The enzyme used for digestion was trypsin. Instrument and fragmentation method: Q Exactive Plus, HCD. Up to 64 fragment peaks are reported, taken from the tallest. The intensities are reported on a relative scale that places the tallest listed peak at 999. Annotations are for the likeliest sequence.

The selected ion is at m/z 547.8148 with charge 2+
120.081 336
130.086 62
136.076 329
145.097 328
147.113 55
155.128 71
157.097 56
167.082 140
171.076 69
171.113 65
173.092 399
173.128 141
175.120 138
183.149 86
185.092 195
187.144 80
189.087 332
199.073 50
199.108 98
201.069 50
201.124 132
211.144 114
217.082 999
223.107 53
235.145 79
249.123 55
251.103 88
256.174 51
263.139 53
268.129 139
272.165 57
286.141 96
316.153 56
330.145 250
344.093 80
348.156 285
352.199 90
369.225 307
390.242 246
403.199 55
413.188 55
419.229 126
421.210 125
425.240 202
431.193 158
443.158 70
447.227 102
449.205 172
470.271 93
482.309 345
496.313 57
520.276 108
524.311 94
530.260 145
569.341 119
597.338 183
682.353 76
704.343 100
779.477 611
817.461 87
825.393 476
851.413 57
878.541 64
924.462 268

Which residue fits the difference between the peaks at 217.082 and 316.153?
The gap comes to 99.071. The residue that fits is valine (V), residue mass 99.068.

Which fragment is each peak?
y1 155.128; y2 256.174; y4 470.271; y5 569.341; y7 779.477; y7(2+) 390.242; y8 878.541; b2 217.082; b3 316.153; b2-H2O 199.073; a2 189.087; internal PLVD 425.240; internal PLVDV 524.311

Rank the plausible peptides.
1) SEVPLVDVTK(+8) (99%)